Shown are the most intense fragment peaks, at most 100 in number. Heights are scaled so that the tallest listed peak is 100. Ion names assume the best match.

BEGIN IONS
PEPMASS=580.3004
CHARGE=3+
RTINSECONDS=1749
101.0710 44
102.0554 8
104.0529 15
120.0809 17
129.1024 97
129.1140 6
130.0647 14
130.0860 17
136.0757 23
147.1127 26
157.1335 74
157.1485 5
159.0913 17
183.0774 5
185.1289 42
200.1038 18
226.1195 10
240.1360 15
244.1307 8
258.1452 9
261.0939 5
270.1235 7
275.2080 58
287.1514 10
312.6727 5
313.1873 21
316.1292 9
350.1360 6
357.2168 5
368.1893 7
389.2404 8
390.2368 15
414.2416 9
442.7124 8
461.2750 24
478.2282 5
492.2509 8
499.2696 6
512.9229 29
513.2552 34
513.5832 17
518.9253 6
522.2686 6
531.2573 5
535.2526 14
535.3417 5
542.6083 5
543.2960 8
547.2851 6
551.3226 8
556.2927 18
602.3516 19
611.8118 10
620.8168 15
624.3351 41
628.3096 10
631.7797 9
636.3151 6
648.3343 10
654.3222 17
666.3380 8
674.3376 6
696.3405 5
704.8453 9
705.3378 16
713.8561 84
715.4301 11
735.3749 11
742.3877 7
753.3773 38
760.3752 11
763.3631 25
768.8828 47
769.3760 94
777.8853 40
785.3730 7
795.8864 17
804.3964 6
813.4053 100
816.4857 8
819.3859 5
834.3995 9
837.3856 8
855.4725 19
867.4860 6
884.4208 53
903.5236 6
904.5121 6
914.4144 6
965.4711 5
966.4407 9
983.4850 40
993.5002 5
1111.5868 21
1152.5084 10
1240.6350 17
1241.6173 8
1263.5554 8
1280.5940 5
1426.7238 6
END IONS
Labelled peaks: 101.0710 = Imm-Q; 102.0554 = Imm-E; 104.0529 = Imm-M; 129.1024 = y1-H2O; 130.0860 = y1-NH3; 136.0757 = Imm-Y; 147.1127 = y1; 157.1335 = a2; 159.0913 = Imm-W; 185.1289 = b2; 200.1038 = AQ internal; 240.1360 = EK-H2O internal; 244.1307 = DK internal; 258.1452 = EK internal; 275.2080 = y2; 312.6727 = y5++; 313.1873 = b3; 316.1292 = WE internal; 350.1360 = YAD internal; 357.2168 = EKV internal; 368.1893 = y6-H2O++; 390.2368 = y3; 442.7124 = y7++; 461.2750 = y4; 478.2282 = YADK internal; 492.2509 = y8++; 499.2696 = b4; 518.9253 = y12+++; 542.6083 = y13+++; 543.2960 = WEKV internal; 547.2851 = y9-H2O++; 556.2927 = y9++; 611.8118 = y10-H2O++; 620.8168 = y10++; 624.3351 = y5; 628.3096 = b5; 704.8453 = y11-H2O++; 705.3378 = y11-NH3++; 713.8561 = y11++; 735.3749 = y6-H2O; 753.3773 = y6; 768.8828 = y12-H2O++; 769.3760 = y12-NH3++; 777.8853 = y12++; 804.3964 = y13-H2O++; 813.4053 = y13++; 855.4725 = b7; 884.4208 = y7; 965.4711 = y8-H2O; 983.4850 = y8; 1111.5868 = y9; 1240.6350 = y10
Candidates:
#1 LAQWEKVMEYADKK [confident]
Formula: C79H123N19O23S
Monoisotopic mass: 1737.8760 Da
Intensity explained: 73%
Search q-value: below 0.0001
Protein's organism: Cellulophaga lytica
Residues the ladder does not order: none

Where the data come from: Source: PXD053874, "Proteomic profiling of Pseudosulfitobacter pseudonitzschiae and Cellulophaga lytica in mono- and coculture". The study covers Cellulophaga lytica and Pseudosulfitobacter pseudonitzschiae. Sample details: material: cells from agar colonies; medium: RMAR agar (1.2% agar). Proteins were subjected to digestion with trypsin. Note that the data were acquired on Orbitrap Exploris 480 with HCD fragmentation.